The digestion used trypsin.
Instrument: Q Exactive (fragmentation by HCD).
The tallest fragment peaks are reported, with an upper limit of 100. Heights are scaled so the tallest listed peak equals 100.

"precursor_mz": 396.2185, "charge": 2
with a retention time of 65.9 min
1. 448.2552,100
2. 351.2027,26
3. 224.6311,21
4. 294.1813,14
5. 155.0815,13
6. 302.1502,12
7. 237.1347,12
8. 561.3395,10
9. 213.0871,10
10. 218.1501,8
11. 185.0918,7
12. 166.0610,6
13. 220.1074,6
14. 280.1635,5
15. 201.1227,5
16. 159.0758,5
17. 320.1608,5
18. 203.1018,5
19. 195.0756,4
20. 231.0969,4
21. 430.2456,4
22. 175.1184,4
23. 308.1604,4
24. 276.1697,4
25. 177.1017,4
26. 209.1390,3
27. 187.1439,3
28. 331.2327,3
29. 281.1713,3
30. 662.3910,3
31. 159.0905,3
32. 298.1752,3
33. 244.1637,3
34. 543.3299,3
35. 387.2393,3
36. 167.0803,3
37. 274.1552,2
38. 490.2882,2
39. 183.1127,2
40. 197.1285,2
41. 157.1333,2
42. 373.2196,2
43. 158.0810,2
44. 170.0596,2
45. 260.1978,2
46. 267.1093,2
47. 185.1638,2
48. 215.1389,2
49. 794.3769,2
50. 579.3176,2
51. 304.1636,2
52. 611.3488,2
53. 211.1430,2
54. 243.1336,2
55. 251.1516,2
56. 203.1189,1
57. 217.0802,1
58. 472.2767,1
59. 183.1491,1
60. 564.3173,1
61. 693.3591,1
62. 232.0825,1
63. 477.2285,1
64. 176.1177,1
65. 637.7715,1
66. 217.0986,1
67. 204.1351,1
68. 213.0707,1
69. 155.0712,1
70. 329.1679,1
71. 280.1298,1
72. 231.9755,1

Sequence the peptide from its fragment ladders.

The 2+ precursor ion, m/z 396.2185, has neutral mass 790.422 Da.

The y series is read from the C-terminus and starts from water plus a proton (19.018):
y2 294.1813: +275.1635 = a gap, perhaps F + K
y3 351.2027: +57.0214 = G
y4 448.2552: +97.0525 = P
y5 561.3395: +113.0843 = L/I
y6 662.3910: +101.0515 = T
Step from the last y ion to MH+: 129.04 = E

From these steps alone: ETLPG<gap 275.1635>. Each L may be isoleucine.

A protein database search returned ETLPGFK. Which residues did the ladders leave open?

275.1635: FK, 275.163 by calculation
The peptide's calculated mass is 790.423 Da.

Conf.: 98%
Peak annotations: internal-PG (155.0815), internal-LP-CO (183.1491), internal-TL-CO (187.1439), internal-TL-H2O (197.1285), a2 (203.1018), internal-LP (211.1430), b2-H2O (213.0871), internal-TL (215.1389), y4²⁺ (224.6311), b2 (231.0969), y2-H2O (276.1697), y5²⁺ (281.1713), y2 (294.1813), internal-PGF (302.1502), y3 (351.2027), y4-H2O (430.2456), y4 (448.2552), y5 (561.3395), y6 (662.3910)